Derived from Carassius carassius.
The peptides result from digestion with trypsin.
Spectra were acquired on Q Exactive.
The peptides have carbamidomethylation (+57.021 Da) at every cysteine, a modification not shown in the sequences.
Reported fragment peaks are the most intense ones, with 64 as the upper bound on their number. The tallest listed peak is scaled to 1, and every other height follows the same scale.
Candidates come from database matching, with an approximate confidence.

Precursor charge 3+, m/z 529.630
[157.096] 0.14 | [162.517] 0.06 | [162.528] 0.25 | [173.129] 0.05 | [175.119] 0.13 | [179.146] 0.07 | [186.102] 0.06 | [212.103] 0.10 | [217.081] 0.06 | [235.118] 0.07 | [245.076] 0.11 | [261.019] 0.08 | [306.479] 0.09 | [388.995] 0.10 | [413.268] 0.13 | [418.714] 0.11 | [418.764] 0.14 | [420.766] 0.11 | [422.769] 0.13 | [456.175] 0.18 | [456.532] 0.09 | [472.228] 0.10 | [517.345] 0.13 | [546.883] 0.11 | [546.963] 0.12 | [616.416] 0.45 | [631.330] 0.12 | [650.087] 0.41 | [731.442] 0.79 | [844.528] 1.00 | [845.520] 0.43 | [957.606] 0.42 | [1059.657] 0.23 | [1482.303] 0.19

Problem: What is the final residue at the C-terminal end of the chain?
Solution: R = arginine.

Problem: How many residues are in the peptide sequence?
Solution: Its length is 14 residues.

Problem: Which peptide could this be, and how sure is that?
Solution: GVDEQTIIDVLTKR
P(correct): 0.99
Competing matches: n/a

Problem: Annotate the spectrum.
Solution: 157.10: b2, 175.12: y1, 217.08: internal DE-28, 245.08: internal DE, 422.77: y7^2, 517.35: y4, 616.42: y5, 731.44: y6, 844.53: y7, 957.61: y8